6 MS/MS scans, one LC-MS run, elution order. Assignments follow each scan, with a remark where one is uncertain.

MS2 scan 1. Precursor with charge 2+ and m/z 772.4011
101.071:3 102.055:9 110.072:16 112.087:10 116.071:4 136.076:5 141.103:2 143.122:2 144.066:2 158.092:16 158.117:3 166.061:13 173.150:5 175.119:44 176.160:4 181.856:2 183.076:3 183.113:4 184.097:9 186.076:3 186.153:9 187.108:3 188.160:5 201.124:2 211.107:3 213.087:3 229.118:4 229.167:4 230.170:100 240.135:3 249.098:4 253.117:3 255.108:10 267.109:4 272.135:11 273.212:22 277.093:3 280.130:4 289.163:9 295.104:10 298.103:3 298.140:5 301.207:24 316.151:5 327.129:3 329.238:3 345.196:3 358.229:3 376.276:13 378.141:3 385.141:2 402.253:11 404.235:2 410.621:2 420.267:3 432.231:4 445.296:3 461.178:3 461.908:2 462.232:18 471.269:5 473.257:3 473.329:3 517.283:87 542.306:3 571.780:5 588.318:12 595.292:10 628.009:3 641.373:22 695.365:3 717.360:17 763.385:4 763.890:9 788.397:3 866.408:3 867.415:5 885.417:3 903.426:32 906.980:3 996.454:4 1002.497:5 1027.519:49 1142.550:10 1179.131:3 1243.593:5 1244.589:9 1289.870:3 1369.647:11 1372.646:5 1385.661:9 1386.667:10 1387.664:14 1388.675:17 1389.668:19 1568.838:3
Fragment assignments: 175.119 [y1 +R], 289.163 [y2 +N], 471.269 [y4 +S[Dehydrated]L], 542.306 [y5 +A], 641.373 [y6 +V], 1027.519 [y10], 571.780 [y11²⁺ +D], 1243.593 [y12 +T], 301.207 [b1 +[TMT6plex]-A], 402.253 [b2 +T], 517.283 [b3 +D], 588.318 [b4 +A], 717.360 [b5 +E], 788.397 [b6 +A], 903.426 [b7 +D], 1002.497 [b8 +V], 1142.550 [b10 +AS[Dehydrated]], 158.092 [y1-NH3], 272.135 [y2-NH3], 885.417 [b7-H2O], 273.212 [a1], 763.385 [p-H2O²⁺], 763.890 [p-NH3²⁺], 183.113 [int. S[Dehydrated]L], 240.135 [int. VAS[Dehydrated]], 102.055 [E immonium], 112.087 [R-NH3 immonium], 230.170 [tag ion]
Assignment: [TMT6plex]-ATDAEADVAS[Dehydrated]LNR
Assignment confidence: 80%

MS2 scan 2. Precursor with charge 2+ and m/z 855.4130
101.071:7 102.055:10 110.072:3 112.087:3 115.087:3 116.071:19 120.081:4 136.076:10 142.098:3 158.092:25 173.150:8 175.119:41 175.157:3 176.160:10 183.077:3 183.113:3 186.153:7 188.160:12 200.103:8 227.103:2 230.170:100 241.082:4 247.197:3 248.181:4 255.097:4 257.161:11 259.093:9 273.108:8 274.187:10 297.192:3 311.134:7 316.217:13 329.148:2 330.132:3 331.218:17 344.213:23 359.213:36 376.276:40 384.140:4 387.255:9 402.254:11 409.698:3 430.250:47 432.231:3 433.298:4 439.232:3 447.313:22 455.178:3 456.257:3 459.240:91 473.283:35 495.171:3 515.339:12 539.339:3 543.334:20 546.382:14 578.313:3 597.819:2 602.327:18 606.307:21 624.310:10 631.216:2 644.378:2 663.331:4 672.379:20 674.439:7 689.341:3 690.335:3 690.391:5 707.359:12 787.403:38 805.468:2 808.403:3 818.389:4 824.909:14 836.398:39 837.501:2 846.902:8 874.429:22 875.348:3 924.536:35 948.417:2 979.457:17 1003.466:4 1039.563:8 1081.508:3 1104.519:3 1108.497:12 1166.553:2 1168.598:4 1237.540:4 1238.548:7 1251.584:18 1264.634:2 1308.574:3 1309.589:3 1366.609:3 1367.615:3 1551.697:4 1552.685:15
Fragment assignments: 175.119 [y1 +R], 274.187 [y2 +V], 473.283 [y4 +AQ], 602.327 [y5 +E], 874.429 [y7 +E[Methyl]E], 1003.466 [y8 +E], 1104.519 [y9 +T], 1251.584 [y10 +F], 1366.609 [y11 +D], 344.213 [b1 +[TMT6plex]-N], 459.240 [b2 +D], 606.307 [b3 +F], 707.359 [b4 +T], 836.398 [b5 +E], 979.457 [b6 +E[Methyl]], 1108.497 [b7 +E], 1237.540 [b8 +E], 1308.574 [b9 +A], 158.092 [y1-NH3], 257.161 [y2-NH3], 456.257 [y4-NH3], 689.341 [b4-H2O], 690.335 [b4-NH3], 818.389 [b5-H2O], 316.217 [a1], 578.313 [a3], 808.403 [a5], 846.902 [p-NH3²⁺], 311.134 [int. EAQ-H2O], 329.148 [int. EAQ], 330.132 [int. EEA], 101.071 [Q immonium], 102.055 [E immonium], 112.087 [R-NH3 immonium], 120.081 [F immonium], 230.170 [tag ion], 1309.589 [b9 iso1], 1367.615 [y11 iso1]
Assignment: [TMT6plex]-NDFTEE[Methyl]EEAQVR
Assignment confidence: 85%
Other contenders: [TMT6plex]-NDFTEEE[Methyl]EAQVR [5%]
The fragments leave the site open.
Modified residues: a TMT 6/10/11-plex tag on the N-terminus and methylation on E6; Backbone bonds with an ion: 11 of 11; Order not shown by the fragments: none

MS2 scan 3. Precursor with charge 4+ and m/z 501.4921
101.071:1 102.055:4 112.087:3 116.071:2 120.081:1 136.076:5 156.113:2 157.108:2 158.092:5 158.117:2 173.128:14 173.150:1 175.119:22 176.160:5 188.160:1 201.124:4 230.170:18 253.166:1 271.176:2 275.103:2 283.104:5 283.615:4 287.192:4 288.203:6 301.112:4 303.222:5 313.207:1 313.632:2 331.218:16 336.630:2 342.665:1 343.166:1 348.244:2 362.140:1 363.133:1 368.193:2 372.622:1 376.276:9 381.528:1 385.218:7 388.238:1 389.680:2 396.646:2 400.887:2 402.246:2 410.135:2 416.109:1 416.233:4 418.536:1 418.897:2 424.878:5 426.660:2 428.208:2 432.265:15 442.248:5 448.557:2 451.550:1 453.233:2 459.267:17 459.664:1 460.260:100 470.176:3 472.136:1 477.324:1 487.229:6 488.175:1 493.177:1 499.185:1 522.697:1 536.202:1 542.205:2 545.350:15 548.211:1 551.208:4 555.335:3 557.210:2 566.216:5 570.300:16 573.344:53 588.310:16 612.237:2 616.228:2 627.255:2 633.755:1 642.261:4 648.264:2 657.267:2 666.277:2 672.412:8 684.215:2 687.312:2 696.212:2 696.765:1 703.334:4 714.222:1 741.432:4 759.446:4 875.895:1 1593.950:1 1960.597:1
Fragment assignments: 175.119 [y1 +R], 288.203 [y2 +L], 402.246 [y3 +N], 459.267 [y4 +G], 588.310 [y5 +E], 703.334 [y6 +D], 522.697 [y9²⁺ +SSE[Cation:Ca]], 566.216 [y10²⁺ +S], 666.277 [y12²⁺ +SI], 331.218 [b1 +[TMT6plex]-T], 460.260 [b2 +E], 573.344 [b3 +L], 672.412 [b4 +V], 759.446 [b5 +S], 157.108 [y1-H2O], 158.092 [y1-NH3], 271.176 [y2-NH3], 385.218 [y3-NH3], 570.300 [y5-H2O], 343.166 [y6-H2O²⁺], 426.660 [y7-H2O²⁺], 470.176 [y8-H2O²⁺], 557.210 [y10-H2O²⁺], 657.267 [y12-H2O²⁺], 442.248 [b2-H2O], 555.335 [b3-H2O], 741.432 [b5-H2O], 303.222 [a1], 432.265 [a2], 545.350 [a3], 173.128 [int. SI-CO], 201.124 [int. SI], 283.104 [int. EGN-H2O], 301.112 [int. EGN], 102.055 [E immonium], 112.087 [R-NH3 immonium], 230.170 [tag ion]
Assignment: [TMT6plex]-TELVSISSSEDEGNLR and a calcium ion in place of two protons (+37.947 Da), position not fixed by the fragments
Assignment confidence: 90%

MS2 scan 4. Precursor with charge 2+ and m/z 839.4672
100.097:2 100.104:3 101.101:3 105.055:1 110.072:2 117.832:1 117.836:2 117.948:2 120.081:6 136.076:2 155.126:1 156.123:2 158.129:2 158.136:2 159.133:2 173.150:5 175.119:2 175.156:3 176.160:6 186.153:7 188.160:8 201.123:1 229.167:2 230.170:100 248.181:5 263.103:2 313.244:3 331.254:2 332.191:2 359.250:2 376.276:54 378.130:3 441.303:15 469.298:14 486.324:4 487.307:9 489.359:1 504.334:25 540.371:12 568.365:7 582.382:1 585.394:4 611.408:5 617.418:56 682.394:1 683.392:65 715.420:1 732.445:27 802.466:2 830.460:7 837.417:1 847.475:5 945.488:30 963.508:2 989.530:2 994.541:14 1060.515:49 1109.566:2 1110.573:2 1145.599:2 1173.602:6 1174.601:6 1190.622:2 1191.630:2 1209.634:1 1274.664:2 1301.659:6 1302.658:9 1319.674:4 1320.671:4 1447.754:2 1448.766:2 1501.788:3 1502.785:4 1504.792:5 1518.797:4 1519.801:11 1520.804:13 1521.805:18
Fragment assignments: no ion series assigned
Assignment: none found

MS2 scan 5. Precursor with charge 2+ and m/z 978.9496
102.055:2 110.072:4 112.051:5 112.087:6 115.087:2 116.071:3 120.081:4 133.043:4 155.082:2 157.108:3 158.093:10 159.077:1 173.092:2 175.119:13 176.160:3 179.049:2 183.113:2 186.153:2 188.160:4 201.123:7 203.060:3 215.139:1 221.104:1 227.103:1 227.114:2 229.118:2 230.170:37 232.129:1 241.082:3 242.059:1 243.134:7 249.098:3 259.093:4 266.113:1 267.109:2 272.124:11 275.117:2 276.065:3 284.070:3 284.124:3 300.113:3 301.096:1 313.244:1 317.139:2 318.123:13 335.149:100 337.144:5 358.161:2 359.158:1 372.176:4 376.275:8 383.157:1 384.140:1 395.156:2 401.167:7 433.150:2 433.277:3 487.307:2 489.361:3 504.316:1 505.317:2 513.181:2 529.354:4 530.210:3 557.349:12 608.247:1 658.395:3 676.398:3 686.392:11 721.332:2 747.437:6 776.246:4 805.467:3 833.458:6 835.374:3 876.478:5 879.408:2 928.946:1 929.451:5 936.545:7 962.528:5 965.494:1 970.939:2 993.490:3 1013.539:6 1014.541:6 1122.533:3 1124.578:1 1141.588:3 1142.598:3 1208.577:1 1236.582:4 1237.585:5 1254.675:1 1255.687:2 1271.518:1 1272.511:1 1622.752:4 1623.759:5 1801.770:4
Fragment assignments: 175.119 [y1 +R], 335.149 [y2 +C[Carbamidomethyl]], 608.247 [y5 +SAD], 721.332 [y6 +L], 835.374 [y7 +N], 1271.518 [y10 +FC[Carbamidomethyl]E], 557.349 [b2 +[TMT6plex]-VK[Succinyl]], 686.392 [b3 +E], 833.458 [b4 +F], 993.490 [b5 +C[Carbamidomethyl]], 1122.533 [b6 +E], 1236.582 [b7 +N], 1622.752 [b11], 157.108 [y1-H2O], 158.093 [y1-NH3], 317.139 [y2-H2O], 318.123 [y2-NH3], 433.150 [y3-NH3], 529.354 [a2], 658.395 [a3], 805.467 [a4], 965.494 [a5], 1208.577 [a7], 159.077 [int. SA], 183.113 [int. LS-H2O], 201.123 [int. LS], 276.065 [int. DC[Carbamidomethyl]], 358.161 [int. K[Succinyl]E], 102.055 [E immonium], 112.087 [R-NH3 immonium], 120.081 [F immonium], 133.043 [C(cam) immonium], 230.170 [tag ion], 1237.585 [b7 iso1], 1272.511 [y10 iso1], 1623.759 [b11 iso1]
Assignment: [TMT6plex]-VK[Succinyl]EFC[Carbamidomethyl]ENLSADC[Carbamidomethyl]R
Assignment confidence: 90%
Modified residues: a TMT 6/10/11-plex tag on the N-terminus, succinylation on K2, carbamidomethylation on C5 and carbamidomethylation on C12; Backbone bonds with an ion: 9 of 12; Order not shown by the fragments: V1-K2, S9-D11

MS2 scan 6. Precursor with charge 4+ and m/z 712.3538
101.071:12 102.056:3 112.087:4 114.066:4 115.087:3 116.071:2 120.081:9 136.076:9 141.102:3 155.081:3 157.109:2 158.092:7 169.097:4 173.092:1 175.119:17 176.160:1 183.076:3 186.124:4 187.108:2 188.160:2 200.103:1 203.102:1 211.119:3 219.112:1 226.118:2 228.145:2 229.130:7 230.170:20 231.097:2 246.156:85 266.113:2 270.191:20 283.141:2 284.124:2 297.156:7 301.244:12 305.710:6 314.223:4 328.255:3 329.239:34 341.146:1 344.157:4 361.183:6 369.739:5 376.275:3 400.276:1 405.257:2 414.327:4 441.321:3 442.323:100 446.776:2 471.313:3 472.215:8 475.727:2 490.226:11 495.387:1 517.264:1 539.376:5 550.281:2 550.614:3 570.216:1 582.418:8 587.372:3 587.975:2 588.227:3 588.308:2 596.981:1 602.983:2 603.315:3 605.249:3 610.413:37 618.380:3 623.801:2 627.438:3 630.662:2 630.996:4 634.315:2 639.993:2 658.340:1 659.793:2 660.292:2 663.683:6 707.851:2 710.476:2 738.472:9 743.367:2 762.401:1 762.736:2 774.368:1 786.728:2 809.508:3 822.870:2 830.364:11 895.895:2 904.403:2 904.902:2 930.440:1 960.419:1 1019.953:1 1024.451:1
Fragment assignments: no ion series assigned
Assignment: none found

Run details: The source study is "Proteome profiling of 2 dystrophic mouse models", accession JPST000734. organism=Mus musculus. Proteome profiling of tibialis anterior muscle from wild-type C57BL/6 mice and two dystrophin-deficient Duchenne muscular dystrophy models (mdx and mdx52) at three ages, with three mice per group. Each age was analysed as one TMT10 set containing all three genotypes, then fractionated by peptide isoelectric focusing. Sample details: strain: C57BL/6 background; material: tibialis anterior muscle; health: mixed: healthy and Duchenne muscular dystrophy models; time: 80 weeks of age; multiplexed genotypes: wild type, mdx, mdx52 (3 mice each); fraction: IEF fraction 15. Enzyme: trypsin. Acquisition details: instrument Q Exactive, fragmentation HCD.